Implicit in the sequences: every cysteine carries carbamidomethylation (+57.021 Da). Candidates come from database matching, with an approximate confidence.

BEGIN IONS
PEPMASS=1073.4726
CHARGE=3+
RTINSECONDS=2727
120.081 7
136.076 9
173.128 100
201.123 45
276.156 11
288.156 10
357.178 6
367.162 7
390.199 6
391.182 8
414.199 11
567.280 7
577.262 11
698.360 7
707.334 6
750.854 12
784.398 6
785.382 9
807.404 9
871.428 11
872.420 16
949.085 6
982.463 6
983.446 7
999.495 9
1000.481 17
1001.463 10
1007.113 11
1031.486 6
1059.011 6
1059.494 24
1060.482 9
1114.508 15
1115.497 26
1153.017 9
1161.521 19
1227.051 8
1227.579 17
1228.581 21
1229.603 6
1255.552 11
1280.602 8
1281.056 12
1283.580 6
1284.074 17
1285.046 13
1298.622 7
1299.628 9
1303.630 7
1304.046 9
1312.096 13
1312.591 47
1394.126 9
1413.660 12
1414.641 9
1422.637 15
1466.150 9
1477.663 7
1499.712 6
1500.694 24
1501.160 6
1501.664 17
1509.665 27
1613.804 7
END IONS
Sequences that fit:
#1 TVSSGYGGGMGM[Oxidation]GGGGFELSNALDQSSGHLN[Deamidated]EK (prob. 0.80)
#2 TVSSGYGGGM[Oxidation]GMGGGGFELSNALDQSSGHLN[Deamidated]EK (prob. 0.05)
The doubt is over which residue is modified.
Fragment matches under the best match:
173.13,a2
1312.59,y27^2+
201.12,b2
1509.67,y31^2+
1115.50,y10
1059.49,y21^2+
1500.69,y14
1228.58,y11
1161.52,y23^2+
1284.07,y26^2+
1501.66,y31-NH3^2+ isotope
1000.48,y9
872.42,y8
1422.64,y29^2+
750.85,y14^2+
1413.66,y13
1255.55,y25^2+
276.16,y2
414.20,b5-H2O
577.26,b6-H2O
288.16,b3
1304.05,y27-NH3^2+
1394.13,y28^2+
136.08,imm. Y
807.40,y15^2+
1466.15,y30^2+
785.38,y7
1153.02,y23-NH3^2+
1299.63,y12
1414.64,b30^2+
391.18,y3
1227.05,y24^2+
1477.66,y31-CH4SO^2+
1613.80,y15
698.36,y6
120.08,imm. F
983.45,y9-NH3
707.33,y13^2+
982.46,y9-H2O
357.18,b4-H2O
1501.16,y31-NH3^2+

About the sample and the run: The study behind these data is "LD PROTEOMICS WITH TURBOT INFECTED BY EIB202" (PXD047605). The sample is from Scophthalmus maximus. Recorded for this sample: material: liver lipid droplets; time: 48 hours post-injection; treatment: PBS injection (control). Proteolysis: trypsin. Which instrument and fragmentation? Q Exactive HF and HCD.